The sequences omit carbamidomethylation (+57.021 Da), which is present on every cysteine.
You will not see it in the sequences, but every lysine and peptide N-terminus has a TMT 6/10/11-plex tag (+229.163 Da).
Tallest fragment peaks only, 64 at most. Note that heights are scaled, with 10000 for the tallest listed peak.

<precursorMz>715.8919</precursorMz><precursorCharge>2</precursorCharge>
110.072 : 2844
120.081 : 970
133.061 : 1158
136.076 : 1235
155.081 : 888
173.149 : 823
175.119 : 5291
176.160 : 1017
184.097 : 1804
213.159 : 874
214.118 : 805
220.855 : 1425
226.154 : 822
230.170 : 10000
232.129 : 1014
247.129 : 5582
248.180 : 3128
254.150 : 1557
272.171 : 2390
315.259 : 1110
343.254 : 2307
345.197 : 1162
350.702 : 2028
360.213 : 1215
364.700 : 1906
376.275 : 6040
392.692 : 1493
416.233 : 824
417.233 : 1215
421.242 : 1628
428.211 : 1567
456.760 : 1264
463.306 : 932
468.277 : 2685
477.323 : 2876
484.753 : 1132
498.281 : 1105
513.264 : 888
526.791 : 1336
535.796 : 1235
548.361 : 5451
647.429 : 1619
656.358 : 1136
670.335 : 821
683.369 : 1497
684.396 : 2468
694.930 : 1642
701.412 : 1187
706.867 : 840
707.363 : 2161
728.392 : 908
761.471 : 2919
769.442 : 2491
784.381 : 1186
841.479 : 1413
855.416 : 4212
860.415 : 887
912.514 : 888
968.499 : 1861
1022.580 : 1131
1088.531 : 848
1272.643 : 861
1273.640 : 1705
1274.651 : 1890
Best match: LVEAWHAGYR - doubtful, 25%; else something else - leaning, 75%
Measured neutral mass: 1429.769 Da
Assigned peaks: 175.119 is y(1), 860.415 is y(7), 1088.531 is y(9), 343.254 is b(1), 315.259 is a(1), 707.363 is p-NH3++, 110.072 is immonium H, 136.076 is immonium Y, 230.170 is tag ion

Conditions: The sample analysed here came from Oceanidesulfovibrio marinus. A sulfate-reducing bacterium isolated from deep-sea cold seep sediment was grown in sulfate-reducing medium with different added sulfur sources (sulfate, thiosulfate, sulfite, sulfide) or incubated in situ at a cold seep versus the laboratory, and its proteome was compared by TMT-labelled quantitative proteomics. The runs are high-pH reverse-phase fractions of a pooled TMT-labelled peptide mixture. Recorded for this sample: run type: fraction series; strain: CS1; material: cells. The proteins had been digested by trypsin. Acquired on Q Exactive Plus with HCD.